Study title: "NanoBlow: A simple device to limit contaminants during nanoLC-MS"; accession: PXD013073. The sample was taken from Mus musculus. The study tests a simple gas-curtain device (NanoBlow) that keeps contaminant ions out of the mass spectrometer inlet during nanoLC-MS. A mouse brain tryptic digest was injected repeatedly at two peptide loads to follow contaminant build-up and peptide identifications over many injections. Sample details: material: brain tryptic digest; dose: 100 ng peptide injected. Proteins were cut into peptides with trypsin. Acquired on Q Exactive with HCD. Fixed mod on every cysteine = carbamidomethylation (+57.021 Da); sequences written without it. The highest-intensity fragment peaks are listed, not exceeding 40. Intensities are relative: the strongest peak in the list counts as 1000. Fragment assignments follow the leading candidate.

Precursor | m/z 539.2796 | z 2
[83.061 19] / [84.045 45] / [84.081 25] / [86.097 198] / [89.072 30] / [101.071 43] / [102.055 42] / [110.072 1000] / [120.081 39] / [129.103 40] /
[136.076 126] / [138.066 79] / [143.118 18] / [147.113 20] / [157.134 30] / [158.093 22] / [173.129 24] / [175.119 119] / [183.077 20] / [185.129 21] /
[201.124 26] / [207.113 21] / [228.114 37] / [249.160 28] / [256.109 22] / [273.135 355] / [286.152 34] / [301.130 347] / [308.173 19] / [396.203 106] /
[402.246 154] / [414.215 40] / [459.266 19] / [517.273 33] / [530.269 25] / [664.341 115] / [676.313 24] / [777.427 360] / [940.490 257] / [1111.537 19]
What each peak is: 175.12 y1+, 402.25 y3+, 517.27 y4+, 664.34 y5+, 777.43 y6+, 940.49 y7+, 301.13 b2+, 414.22 b3+, 676.31 b5+, 158.09 y1-NH3+, 286.15 y2-NH3+, 396.20 b3-H2O+, 273.14 a2+, 530.27 p-H2O++, 84.05 imm. Q-NH3, 86.10 imm. L/I, 101.07 imm. Q, 110.07 imm. H, 120.08 imm. F, 136.08 imm. Y
ID: HYLFDVQR - 99%
Modifications: none
Precursor error: +4.0 ppm
Matched intensity: 86%
Backbone bonds with an ion: 6 of 7
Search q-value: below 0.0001
Source protein: ATP synthase peripheral stalk subunit b, mitochondrial (Atp5pb, Q9CQQ7)
Protein positions: 164-171
Measured neutral mass: 1076.545 Da
Order taken from the database: V6-Q7